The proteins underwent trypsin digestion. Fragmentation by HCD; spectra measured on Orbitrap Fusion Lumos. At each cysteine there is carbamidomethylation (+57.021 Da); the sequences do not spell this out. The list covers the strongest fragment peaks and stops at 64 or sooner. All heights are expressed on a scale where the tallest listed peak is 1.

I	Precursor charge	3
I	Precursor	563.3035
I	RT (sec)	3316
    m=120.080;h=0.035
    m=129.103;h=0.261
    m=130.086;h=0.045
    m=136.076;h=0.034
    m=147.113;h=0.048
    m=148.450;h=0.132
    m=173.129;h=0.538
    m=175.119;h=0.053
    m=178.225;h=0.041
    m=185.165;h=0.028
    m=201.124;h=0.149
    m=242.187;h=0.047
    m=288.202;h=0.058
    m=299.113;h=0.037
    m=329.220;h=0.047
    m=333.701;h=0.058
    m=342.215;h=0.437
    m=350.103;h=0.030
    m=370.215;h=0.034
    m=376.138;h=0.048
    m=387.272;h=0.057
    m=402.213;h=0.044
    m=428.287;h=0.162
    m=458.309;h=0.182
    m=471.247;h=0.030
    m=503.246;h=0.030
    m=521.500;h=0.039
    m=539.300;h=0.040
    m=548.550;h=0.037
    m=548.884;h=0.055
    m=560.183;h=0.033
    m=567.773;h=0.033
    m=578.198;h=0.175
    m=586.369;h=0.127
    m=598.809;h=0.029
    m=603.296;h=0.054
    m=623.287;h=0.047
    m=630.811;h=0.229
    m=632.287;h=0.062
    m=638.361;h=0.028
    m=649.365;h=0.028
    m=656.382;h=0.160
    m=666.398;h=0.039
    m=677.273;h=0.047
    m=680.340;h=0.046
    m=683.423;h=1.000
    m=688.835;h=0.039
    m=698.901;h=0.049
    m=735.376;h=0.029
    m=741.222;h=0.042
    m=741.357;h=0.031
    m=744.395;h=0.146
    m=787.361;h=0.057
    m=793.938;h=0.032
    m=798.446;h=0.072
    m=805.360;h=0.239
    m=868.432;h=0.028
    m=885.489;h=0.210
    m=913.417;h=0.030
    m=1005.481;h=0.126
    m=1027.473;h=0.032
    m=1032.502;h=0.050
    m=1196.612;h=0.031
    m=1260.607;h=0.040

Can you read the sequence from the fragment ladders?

The precursor, m/z 563.3035 with charge state 3+, has neutral mass 1686.889 Da.

y ions, from the C-terminus, starting at water plus a proton (19.018):
y1 175.119: +156.101 = R
y2 288.202: +113.083 = L/I
y3 387.272: +99.070 = V
y4 458.309: +71.037 = A
y5 586.369: +128.060 = Q
y6 683.423: +97.054 = P
y7 798.446: +115.023 = D
y8 885.489: +87.043 = S
y(n) 1260.607: +375.118 = a gap that this step does not resolve
Subtract the last y ion from the whole peptide (MH+): 427.29 = a gap that this step does not resolve

b ions: N-terminus first, starting mass one proton (1.007):
b2 201.124: +200.117 = possibly L/I + S, or T + V
b3 329.220: +128.096 = K
b4 428.287: +99.067 = V
b6 656.382: +228.095 = possibly D + L/I, or E + V, or M + P, or N + N
b(n) 1005.481: +349.099 = a gap that this step does not resolve

Joining the ladders at b 656.382 and y 885.489: 147.03 = M(+15.99)

That gives [gap 200.117]KV[gap 228.095]M(+15.99)SDPQAVLR; these steps do not settle the rest. Each L may be isoleucine.

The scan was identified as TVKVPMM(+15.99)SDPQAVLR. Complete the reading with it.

Gap 200.117 -> TV (200.116)
Gap 228.095 -> PM (228.093)
Total: 1686.880 Da calculated, 1686.889 Da from the precursor.

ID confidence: 0.98
Annotation: 683.423 y6, 173.129 a2, 342.215 y6(2+), 630.811 y11(2+), 885.489 y8, 458.309 y4, 578.198 internal-PMM(+15.99)SD, 428.287 b4, 656.382 b6, 201.124 b2, 744.395 y13(2+), 586.369 y5, 1005.481 b9, 798.446 y7, 333.701 y6-NH3(2+), 288.202 y2, 387.272 y3, 175.119 y1, 1032.502 y9, 376.138 internal-PMM(+15.99), 329.220 b3, 680.340 y12(2+), 402.213 b7(2+), 1260.607 y11, 666.398 y6-NH3, 793.938 y14(2+), 1196.612 y11-CH4SO, 350.103 internal-M(+15.99)SD, 503.246 b9(2+), 735.376 y13-H2O(2+), 598.809 y11-CH4SO(2+), 638.361 b6-H2O